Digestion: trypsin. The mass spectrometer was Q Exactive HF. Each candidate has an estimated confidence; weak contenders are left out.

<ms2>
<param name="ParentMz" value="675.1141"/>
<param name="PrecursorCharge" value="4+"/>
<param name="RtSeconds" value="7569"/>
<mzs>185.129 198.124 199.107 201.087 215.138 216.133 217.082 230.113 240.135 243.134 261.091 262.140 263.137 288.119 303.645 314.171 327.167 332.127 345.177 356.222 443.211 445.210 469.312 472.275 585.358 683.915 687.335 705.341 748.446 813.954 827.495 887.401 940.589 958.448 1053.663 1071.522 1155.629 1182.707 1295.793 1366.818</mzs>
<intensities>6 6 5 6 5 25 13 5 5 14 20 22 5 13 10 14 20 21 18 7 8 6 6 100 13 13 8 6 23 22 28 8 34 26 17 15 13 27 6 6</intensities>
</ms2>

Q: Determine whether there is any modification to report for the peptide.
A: No, there is none to report.

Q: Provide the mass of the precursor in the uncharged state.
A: 2696.427 Da, calculated as (m/z − 1.00728) × 4.

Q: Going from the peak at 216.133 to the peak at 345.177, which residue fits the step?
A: The gap equals 129.044 and corresponds to glutamate (E), which has a residue mass of 129.043.

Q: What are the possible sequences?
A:
* SKEPTQTDALMEALEIINKLPLDK, 99%

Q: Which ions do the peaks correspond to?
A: y2 = 262.140, y4 = 472.275, y5 = 585.358, y7 = 827.495, y8 = 940.589, y9 = 1053.663, y10 = 1182.707, y11 = 1295.793, y12 = 1366.818, y12^2 = 683.915, y13^2 = 748.446, y14^2 = 813.954, b2 = 216.133, b3 = 345.177, b8 = 887.401, b9 = 958.448, b10 = 1071.522, b2-H2O = 198.124, b2-NH3 = 199.107, b3-H2O = 327.167, b5-H2O^2 = 263.137, internal-AL = 185.129, internal-EA = 201.087, internal-LE-CO = 215.138, internal-TD = 217.082, internal-TQ = 230.113, internal-LE = 243.134, internal-ME = 261.091, internal-TDA = 288.119, internal-EAL = 314.171, internal-MEA = 332.127, internal-EALE = 443.211, internal-ALME = 445.210, internal-IINK = 469.312

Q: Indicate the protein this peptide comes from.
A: DUF4071 domain-containing protein (SMU_606, Q8DV93), residues 240 to 263.